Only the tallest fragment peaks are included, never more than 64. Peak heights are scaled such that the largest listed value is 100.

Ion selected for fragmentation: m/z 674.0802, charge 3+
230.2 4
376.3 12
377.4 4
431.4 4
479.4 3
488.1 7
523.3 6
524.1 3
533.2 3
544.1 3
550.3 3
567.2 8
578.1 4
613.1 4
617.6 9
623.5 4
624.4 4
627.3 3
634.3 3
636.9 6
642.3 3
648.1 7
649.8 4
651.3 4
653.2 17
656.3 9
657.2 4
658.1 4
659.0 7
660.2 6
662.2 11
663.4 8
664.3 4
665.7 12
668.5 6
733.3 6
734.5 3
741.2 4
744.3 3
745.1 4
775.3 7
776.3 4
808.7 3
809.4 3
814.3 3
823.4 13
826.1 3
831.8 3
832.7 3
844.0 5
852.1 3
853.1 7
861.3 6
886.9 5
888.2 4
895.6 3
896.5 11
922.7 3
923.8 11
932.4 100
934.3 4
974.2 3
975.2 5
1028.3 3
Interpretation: (tmt)-SSEELLSALQK(tmt)K(tmt)
Confidence: 0.99
Calculated monoisotopic mass: 2019.2184 Da; Precursor mass error: +0.2 ppm; Explained intensity: 17%; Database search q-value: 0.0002; Neutral mass: 2019.219 Da; Stretches of unproven order: S1-E3, S7-Q10
Peak labels:
- y1, 376.3
- y1 M+1, 377.4
- b3, 533.2
- y6^2+, 567.2
- y7^2+, 623.5
- b4, 662.2
- y2, 733.3
- y2 M+1, 734.5
- b5, 775.3
- b5 M+1, 776.3
- b11^2+, 823.4

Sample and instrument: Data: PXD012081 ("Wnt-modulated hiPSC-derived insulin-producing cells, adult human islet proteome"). Sample origin: Homo sapiens. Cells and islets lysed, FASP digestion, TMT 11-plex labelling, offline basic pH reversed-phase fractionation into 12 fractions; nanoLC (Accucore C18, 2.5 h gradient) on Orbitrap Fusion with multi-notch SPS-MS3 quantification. Recorded for this sample: run type: fraction series; material: hiPSC-derived pancreatic endocrine cells and adult pancreatic islets (mixed in TMT pool); extract: basic pH reversed-phase peptide fraction. The enzyme used for digestion was trypsin. The instrument was Orbitrap Fusion, and the fragmentation method was CID. Fragment tolerance: 0.5 m/z.